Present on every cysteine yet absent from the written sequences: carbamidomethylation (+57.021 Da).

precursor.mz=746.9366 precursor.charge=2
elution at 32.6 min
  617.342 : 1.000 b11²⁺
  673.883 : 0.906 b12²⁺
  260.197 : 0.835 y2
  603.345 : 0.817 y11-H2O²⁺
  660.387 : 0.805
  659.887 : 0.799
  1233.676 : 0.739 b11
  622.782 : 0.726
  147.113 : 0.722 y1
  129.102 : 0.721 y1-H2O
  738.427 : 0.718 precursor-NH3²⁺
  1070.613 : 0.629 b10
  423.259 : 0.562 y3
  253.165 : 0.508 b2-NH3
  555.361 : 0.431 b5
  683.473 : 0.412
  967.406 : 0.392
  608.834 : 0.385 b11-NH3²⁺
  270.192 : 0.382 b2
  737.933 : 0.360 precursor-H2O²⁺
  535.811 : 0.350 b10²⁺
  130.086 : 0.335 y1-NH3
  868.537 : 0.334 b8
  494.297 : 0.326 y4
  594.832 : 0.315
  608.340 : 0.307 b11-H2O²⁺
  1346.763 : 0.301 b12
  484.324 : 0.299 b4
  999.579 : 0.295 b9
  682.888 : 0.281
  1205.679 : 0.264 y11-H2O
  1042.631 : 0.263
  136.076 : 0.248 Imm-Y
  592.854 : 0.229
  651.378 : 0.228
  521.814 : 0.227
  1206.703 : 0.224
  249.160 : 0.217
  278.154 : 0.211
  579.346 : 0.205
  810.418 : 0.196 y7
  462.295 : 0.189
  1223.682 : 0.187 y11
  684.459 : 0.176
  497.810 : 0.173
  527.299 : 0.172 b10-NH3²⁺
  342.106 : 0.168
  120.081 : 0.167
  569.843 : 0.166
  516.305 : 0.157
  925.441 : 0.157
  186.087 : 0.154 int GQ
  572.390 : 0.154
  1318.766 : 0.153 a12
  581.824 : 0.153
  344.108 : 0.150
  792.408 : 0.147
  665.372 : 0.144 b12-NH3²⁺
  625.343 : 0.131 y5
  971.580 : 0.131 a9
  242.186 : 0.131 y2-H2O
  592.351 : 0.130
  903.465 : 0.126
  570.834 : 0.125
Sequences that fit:
1. LRITAKGQMAYIK [firm, 99%]
Mods: none; Molecular formula: C67H117N19O17S; Mass error: -0.6 ppm; Matched intensity: 64%; Bonds covered: 9 of 12; From protein: Adaptin ear-binding coat-associated protein 2 (NECAP2, Q9NVZ3); Location: 46-58; Neutral mass: 1491.859 Da; Order not fixed by the main ion series: L1-R2, I3-T4, G7-Q8

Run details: Taxonomy: Homo sapiens. Proteins were digested with trypsin. The spectra were recorded with HCD fragmentation.